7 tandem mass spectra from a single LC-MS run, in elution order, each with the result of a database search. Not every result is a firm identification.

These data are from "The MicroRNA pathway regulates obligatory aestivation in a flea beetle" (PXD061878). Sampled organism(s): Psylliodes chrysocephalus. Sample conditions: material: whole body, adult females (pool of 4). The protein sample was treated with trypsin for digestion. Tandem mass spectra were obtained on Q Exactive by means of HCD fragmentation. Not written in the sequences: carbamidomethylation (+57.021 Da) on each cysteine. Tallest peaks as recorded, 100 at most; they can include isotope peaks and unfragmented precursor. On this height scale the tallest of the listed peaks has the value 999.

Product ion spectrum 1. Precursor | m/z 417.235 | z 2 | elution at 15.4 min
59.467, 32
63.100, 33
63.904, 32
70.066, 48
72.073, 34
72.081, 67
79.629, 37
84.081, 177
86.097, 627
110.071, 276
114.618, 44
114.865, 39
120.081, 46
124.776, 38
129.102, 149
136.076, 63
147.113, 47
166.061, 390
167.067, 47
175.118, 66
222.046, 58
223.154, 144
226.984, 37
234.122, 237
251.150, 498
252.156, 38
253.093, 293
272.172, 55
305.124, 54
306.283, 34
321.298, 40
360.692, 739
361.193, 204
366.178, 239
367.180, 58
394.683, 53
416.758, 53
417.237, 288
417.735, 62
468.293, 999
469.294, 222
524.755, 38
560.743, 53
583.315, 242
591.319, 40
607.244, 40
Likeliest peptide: IHDPVPR
Certainty: fair, 75%
Lower-ranked matches: something else (speculative, 25%)
Neutral mass: 832.455 Da
Assigned peaks:
70.066: immonium P
72.081: immonium V
86.097: immonium L/I
110.071: immonium H
175.118: y(1)
223.154: a(2)
251.150: b(2)
253.093: internal HD
272.172: y(2)
360.692: y(6)(2+)
361.193: y(6)(2+) isotope
366.178: b(3)
367.180: b(3) isotope
417.237: precursor(2+)
417.735: precursor(2+) isotope
468.293: y(4)
469.294: y(4) isotope
583.315: y(5)

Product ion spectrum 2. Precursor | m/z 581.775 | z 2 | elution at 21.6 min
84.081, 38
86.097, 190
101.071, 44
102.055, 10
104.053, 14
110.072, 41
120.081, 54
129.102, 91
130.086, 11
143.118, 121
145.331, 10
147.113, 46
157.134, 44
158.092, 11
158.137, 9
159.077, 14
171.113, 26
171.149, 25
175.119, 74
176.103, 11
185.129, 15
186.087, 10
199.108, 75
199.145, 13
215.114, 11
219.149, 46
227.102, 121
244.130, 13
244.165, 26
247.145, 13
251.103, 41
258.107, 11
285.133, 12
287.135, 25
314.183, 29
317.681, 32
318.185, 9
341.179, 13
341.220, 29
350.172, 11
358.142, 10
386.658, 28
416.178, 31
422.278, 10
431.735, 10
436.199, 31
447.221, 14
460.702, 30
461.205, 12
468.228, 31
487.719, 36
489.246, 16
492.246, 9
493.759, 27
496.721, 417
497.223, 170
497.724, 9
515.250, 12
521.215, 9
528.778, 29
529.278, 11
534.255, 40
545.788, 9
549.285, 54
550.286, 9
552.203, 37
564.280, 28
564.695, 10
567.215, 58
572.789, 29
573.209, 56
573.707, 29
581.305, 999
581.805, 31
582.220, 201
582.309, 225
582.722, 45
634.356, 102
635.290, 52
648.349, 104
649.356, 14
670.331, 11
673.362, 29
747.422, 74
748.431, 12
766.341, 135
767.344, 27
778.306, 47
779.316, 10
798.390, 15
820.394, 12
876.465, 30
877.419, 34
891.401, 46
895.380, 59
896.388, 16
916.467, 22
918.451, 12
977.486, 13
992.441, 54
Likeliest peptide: GLPEMTSGQDK
Certainty: firm, 98%
Molecular formula: C47H79N13O19S | Calculated monoisotopic mass: 1161.5336 Da | Bonds covered: 7 of 10 | Neutral mass: 1161.535 Da
Assigned peaks:
84.081: immonium K-NH3
86.097: immonium L/I
101.071: immonium Q
102.055: immonium E
104.053: immonium M
129.102: y(1)-H2O
130.086: y(1)-NH3
143.118: a(2)
147.113: y(1)
171.113: b(2)
244.130: y(2)-H2O
358.142: internal PEM
447.221: y(4)
487.719: y(9)-H2O(2+)
496.721: y(9)(2+)
497.223: y(9)(2+) isotope
497.724: y(9)(2+) 2nd isotope
534.255: y(5)
635.290: y(6)
766.341: y(7)
767.344: y(7) isotope
895.380: y(8)
896.388: y(8) isotope
992.441: y(9)

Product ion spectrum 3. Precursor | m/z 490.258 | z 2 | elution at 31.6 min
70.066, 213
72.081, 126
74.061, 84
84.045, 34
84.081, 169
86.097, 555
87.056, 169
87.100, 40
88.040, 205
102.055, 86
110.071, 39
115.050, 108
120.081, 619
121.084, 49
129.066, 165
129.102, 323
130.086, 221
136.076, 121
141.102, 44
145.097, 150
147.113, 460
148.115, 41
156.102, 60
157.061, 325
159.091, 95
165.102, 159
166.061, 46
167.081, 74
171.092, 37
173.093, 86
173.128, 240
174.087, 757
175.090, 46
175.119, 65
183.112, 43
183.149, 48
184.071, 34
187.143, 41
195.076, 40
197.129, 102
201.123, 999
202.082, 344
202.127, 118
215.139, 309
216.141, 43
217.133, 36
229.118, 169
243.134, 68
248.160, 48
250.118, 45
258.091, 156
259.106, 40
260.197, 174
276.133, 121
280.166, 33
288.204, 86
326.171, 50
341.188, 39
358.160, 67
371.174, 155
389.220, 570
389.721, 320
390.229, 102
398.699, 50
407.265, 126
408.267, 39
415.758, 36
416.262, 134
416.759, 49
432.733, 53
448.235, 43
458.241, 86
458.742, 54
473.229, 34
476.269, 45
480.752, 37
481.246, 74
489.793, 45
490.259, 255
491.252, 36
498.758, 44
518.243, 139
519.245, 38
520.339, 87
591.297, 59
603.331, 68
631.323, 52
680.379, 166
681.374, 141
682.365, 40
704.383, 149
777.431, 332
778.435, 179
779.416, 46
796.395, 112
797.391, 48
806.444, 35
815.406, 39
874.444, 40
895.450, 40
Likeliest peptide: NSPCIFLK with an M+1 precursor
Certainty: good, 85%
Lower-ranked matches: something else (speculative, 15%)
Molecular formula: C44H71N11O12S | Calculated monoisotopic mass: 977.5004 Da | Bonds covered: 6 of 7 | Neutral mass: 978.501 Da (M+1 peak)
Assigned peaks:
70.066: immonium P
84.081: immonium K-NH3
86.097: immonium L/I
87.056: a(1)
87.100: immonium L/I isotope
120.081: immonium F
121.084: immonium F isotope
129.102: y(1)-H2O
130.086: y(1)-NH3
147.113: y(1)
148.115: y(1) isotope
174.087: a(2)
175.090: a(2) isotope
184.071: b(2)-H2O
202.082: b(2)
260.197: y(2)
371.174: internal PCI
389.220: y(6)(2+)
389.721: y(6)(2+) isotope
407.265: y(3)
408.267: y(3) isotope
432.733: y(7)(2+)
480.752: precursor-H2O(2+)
481.246: precursor-NH3(2+)
518.243: internal PCIF
519.245: internal PCIF isotope
631.323: internal PCIFL
680.379: y(5)
777.431: y(6)
778.435: y(6) isotope

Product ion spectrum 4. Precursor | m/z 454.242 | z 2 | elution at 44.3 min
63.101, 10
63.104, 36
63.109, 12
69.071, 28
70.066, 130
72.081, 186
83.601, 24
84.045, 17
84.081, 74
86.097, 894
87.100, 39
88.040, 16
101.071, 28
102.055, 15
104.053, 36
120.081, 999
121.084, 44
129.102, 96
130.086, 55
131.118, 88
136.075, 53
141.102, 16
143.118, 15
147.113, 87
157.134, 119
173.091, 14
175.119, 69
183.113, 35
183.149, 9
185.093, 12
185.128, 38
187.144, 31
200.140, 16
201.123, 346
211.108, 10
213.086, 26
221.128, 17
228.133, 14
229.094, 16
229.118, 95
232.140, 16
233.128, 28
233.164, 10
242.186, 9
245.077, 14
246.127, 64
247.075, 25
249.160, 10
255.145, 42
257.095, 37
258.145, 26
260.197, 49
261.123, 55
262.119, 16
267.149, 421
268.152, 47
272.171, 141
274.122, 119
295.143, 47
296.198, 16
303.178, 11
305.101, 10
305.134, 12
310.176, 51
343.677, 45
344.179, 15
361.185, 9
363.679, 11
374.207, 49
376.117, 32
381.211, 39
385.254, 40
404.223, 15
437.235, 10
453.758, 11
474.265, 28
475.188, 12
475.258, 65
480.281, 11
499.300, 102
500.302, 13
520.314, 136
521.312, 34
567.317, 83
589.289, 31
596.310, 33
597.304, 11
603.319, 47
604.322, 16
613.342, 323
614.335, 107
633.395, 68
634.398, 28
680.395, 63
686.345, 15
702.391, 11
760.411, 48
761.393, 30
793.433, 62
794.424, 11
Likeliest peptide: unidentified
Neutral mass: 906.469 Da

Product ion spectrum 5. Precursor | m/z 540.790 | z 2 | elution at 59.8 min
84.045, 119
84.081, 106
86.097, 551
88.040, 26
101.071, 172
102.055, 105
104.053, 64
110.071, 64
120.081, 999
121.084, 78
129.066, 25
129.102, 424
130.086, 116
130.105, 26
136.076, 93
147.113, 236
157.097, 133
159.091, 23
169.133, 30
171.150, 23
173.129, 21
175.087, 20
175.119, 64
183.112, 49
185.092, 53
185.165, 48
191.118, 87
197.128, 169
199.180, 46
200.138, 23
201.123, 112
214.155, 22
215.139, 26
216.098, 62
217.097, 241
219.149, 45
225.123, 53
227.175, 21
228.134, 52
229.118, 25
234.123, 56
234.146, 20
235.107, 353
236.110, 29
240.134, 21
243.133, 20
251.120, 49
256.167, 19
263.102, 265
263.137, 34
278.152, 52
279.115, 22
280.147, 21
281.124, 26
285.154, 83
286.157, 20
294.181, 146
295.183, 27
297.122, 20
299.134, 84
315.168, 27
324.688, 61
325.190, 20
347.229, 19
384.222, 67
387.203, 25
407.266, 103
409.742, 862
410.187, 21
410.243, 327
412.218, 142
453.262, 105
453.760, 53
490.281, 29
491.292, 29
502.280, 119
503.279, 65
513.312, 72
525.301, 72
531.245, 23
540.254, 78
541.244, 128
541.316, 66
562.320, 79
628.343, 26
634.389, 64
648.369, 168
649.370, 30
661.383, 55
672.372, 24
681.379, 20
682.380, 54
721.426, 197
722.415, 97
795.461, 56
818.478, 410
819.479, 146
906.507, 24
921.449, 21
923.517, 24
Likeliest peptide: FDPSNILFK
Certainty: good, 90%
Molecular formula: C52H77N11O14 | Calculated monoisotopic mass: 1079.5651 Da | Bonds covered: 6 of 8 | Neutral mass: 1079.565 Da
Assigned peaks:
84.081: immonium K-NH3
86.097: immonium L/I
88.040: immonium D
120.081: immonium F
121.084: immonium F isotope
129.102: y(1)-H2O
130.086: y(1)-NH3
130.105: y(1)-H2O isotope
147.113: y(1)
157.097: internal PS-CO
185.092: internal PS
199.180: internal IL-CO
200.138: internal NI-CO
227.175: internal IL
228.134: internal NI
235.107: a(2)
236.110: a(2) isotope
263.102: b(2)
281.124: internal PSN-H2O
294.181: y(2)
295.183: y(2) isotope
299.134: internal PSN
315.168: internal SNI
407.266: y(3)
409.742: y(7)(2+)
410.243: y(7)(2+) isotope
412.218: internal PSNI
525.301: internal PSNIL
634.389: y(5)
672.372: internal PSNILF
721.426: y(6)
818.478: y(7)
819.479: y(7) isotope

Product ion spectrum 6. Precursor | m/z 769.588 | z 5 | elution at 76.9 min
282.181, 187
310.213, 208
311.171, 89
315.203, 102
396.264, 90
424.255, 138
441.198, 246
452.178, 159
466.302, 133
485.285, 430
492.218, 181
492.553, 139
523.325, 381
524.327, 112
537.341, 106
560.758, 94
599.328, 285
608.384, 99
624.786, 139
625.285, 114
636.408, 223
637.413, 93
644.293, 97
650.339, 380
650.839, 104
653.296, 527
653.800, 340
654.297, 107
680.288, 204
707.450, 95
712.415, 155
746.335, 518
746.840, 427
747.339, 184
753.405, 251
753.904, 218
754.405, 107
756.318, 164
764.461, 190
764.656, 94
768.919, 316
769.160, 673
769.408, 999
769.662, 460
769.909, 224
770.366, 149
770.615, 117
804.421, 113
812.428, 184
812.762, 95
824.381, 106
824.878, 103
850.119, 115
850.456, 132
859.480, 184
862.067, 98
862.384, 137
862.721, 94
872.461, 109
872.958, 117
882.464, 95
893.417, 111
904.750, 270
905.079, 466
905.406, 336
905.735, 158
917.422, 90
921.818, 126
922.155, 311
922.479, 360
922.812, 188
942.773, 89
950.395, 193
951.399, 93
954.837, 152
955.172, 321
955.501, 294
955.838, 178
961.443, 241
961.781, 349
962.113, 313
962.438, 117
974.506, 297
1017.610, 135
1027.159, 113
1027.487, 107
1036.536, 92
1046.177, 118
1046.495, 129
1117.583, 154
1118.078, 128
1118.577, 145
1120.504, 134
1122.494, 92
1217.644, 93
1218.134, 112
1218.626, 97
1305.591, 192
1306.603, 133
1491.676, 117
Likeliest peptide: unknown
Neutral mass: 3842.904 Da

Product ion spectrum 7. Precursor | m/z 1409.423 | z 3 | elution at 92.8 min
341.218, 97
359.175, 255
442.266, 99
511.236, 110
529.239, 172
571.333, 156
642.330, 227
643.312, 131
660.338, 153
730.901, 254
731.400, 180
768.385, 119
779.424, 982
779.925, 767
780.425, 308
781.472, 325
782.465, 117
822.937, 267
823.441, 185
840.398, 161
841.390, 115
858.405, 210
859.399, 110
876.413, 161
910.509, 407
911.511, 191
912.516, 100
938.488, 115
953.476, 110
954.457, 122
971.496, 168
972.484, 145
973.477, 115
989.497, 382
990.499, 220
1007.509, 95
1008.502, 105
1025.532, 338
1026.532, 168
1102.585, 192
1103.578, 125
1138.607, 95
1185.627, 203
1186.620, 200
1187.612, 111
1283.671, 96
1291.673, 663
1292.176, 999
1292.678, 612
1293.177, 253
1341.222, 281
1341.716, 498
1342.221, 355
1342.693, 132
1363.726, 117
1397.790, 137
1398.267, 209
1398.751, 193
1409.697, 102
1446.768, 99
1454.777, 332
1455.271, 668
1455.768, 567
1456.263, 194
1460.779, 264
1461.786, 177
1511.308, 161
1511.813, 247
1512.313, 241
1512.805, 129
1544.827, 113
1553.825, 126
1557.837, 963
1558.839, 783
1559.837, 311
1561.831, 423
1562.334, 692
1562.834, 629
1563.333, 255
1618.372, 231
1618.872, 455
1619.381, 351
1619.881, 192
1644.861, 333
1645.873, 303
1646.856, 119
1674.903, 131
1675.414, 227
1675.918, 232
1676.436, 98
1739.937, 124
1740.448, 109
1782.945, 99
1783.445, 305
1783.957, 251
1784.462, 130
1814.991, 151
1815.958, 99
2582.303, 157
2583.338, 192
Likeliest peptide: not identified
Neutral mass: 4225.247 Da